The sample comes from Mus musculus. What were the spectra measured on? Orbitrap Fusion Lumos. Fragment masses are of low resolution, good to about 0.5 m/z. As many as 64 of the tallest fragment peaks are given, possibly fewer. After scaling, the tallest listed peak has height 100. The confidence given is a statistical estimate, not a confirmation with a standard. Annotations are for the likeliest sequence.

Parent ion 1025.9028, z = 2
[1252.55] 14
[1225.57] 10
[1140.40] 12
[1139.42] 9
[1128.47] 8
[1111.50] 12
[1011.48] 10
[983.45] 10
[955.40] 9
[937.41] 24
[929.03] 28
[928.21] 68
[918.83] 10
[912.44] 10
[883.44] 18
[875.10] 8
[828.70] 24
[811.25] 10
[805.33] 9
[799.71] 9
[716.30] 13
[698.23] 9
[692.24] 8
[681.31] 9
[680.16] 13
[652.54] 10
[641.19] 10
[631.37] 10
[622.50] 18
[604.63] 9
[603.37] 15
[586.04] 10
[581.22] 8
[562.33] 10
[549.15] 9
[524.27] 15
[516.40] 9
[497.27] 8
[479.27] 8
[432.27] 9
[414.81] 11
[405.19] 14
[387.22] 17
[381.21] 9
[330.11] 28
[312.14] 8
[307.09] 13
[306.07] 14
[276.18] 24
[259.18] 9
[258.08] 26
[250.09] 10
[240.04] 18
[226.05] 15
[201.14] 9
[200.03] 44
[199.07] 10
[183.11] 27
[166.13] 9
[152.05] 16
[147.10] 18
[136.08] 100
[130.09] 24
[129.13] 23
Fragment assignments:
147.10,y1
276.18,y2
405.19,y3
200.03,b2
129.13,y1-H2O
130.09,y1-NH3
258.08,y2-H2O
387.22,y3-H2O
603.37,y5-H3PO4
716.30,y6-H3PO4
1128.47,y9-H3PO4
183.11,b2-NH3
497.27,b5-H3PO4
692.24,b6-H2O
883.44,b8-H3PO4
1011.48,b9-H3PO4
1139.42,b10-H3PO4
1252.55,b11-H3PO4
Possible sequences:
* AQIS(+79.97)DDDRQQLS(+79.97)EEEK [very strong, 99%]
Molecular formula: C75H125N23O40P2
Calculated mass: 2049.7929 Da
Precursor mass error: -0.9 ppm
Intensity explained: 31%
Bonds covered: 4 of 15
Protein: RNA polymerase-associated protein LEO1 (Leo1, Q5XJE5)
Species: Mus musculus
Precursor neutral mass: 2049.791 Da
Order not shown by the fragments: A1-Q2, I3-E13